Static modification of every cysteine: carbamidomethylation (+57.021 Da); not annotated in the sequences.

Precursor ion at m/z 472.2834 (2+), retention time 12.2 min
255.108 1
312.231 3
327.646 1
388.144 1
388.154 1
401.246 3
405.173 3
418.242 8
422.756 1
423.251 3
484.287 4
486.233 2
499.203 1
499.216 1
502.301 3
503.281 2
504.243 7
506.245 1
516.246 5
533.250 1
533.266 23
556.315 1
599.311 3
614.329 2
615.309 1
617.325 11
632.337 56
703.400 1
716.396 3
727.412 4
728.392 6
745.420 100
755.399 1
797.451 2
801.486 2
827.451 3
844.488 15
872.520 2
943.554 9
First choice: VVIVDRDK (confidence 0.99)
PTMs: none
Calculated monoisotopic mass: 942.5498 Da
Precursor error: +2.6 ppm
Intensity explained: 80%
Bonds covered: 6 of 7
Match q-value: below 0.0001
From protein: Oxidoreductase, short-chain dehydrogenase/reductase family (BruAb2_0953, Q576U9)
Species: Brucella abortus
Annotation:
312.231	b3
418.242	y3
484.287	internal-IVDR
486.233	internal-VDRD
516.246	y4-NH3
533.266	y4
614.329	y5-H2O
615.309	y5-NH3
632.337	y5
727.412	y6-H2O
728.392	y6-NH3
745.420	y6
797.451	b7
844.488	y7
943.554	precursor

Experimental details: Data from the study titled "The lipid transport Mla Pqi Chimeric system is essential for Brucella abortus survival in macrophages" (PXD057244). The sample originates from Brucella abortus. Conditions of this sample: material: cell lysate; extract: Strep-tag affinity pull-down of MpcA (MagStrep XT beads). Protein digestion was performed with trypsin. These spectra were measured on timsTOF Pro.